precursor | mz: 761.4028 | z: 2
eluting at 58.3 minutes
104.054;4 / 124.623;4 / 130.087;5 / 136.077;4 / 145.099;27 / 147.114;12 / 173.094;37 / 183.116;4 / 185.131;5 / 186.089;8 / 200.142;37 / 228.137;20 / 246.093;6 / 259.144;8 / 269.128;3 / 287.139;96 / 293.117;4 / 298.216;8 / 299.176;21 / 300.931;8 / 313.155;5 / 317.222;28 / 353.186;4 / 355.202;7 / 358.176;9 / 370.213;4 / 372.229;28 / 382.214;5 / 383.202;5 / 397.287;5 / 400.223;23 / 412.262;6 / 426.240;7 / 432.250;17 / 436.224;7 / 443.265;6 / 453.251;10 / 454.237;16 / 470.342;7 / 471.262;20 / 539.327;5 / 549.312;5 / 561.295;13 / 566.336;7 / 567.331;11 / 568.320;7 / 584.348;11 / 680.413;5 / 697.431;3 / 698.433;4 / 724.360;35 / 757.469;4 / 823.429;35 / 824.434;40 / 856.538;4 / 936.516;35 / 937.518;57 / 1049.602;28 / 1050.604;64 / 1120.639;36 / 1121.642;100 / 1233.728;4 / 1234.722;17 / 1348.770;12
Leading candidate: MNYEQVWTPLLK - 90%
Modified residues: none | Calculated monoisotopic mass: 1520.7697 Da | Mass error: +14.0 ppm | Bonds covered: 5 of 11
Fragment annotation: 104.054 is immonium M, 130.087 is y1-NH3, 136.077 is immonium Y, 147.114 is y1, 246.093 is b2, 470.342 is y4, 757.469 is y6, 856.538 is y7
Another precursor seems to contribute: TANIALLVYEDGIK (2+), giving 173.094 is b2, 287.139 is b3, 317.222 is y3, 400.223 is b4, 432.250 is y4, 471.262 is b5, 561.295 is y5, 584.348 is b6, 697.431 is b7, 724.360 is y6, 823.429 is y7, 936.516 is y8, 1049.602 is y9, 1120.639 is y10, 1233.728 is y11

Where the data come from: Sample conditions: material: bacterial cells; medium: meat simulation medium; time: exponential growth phase. The enzyme used for digestion was trypsin. Instrument and fragmentation method: Q Exactive HF-X, HCD.